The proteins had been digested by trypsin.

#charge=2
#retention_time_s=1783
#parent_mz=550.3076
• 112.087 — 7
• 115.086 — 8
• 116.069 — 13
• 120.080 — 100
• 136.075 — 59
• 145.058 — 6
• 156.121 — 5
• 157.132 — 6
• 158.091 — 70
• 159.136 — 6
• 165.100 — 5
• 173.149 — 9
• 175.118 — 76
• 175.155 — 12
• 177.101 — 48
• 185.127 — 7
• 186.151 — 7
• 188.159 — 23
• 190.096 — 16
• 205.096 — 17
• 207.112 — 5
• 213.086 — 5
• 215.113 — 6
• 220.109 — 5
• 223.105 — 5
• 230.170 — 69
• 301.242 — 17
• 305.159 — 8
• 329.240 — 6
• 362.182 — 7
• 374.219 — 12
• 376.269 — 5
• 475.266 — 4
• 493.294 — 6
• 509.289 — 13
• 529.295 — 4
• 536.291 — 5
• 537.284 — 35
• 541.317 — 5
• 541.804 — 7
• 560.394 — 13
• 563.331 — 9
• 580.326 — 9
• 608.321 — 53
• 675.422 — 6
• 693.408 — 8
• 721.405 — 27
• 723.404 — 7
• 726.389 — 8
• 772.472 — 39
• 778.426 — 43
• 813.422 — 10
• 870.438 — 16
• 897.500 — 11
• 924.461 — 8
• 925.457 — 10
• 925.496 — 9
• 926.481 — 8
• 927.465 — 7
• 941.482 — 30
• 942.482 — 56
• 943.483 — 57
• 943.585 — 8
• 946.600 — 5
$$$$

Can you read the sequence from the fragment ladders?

Neutral precursor mass: 1098.601 Da, from m/z 550.3076 at charge 2+.

y ions in order from the C-terminus, measured from water plus a proton (19.018):
y1 175.118: +156.100 = R
y? 563.331: +388.213 = unidentified residues
y? 726.389: +163.058 = Y
y? 813.422: +87.033 = S
Whole peptide (MH+) minus the last y ion: 286.19 = G with the terminal +229.16

b ladder, read from the N-terminal end, beginning with a proton (1.007):
b2 374.219: +373.212 = maybe G + S, after taking off the terminal +229.16; order not shown
b3 537.284: +163.065 = Y
b4 608.321: +71.037 = A
b5 721.405: +113.084 = L/I
b6 778.426: +57.021 = G
b7 925.496: +147.070 = F
Delta (MH+ - H2O - last b): 156.10 = R

Result: (tmt)-GSYALGFR, 1098.602 Da (calculated). Caveat: nothing in these steps tells L from I.

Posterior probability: 99%
Fragment ions: imm. F 120.080, y1 175.118, y1-NH3 158.091, whole tag 230.170, imm. Y 136.075, b4 608.321, GF-CO internal 177.101, b6 778.426, b3 537.284, b5 721.405, GF internal 205.096, a3 509.289, b2 374.219, a7 897.500, y7 813.422, b7 925.496, a4 580.326, y5 563.331, y2-NH3 305.159, y6 726.389, a5 693.408, AL internal 185.127, y3-NH3 362.182, imm. R-NH3 112.087, AL-CO internal 157.132, y4-NH3 475.266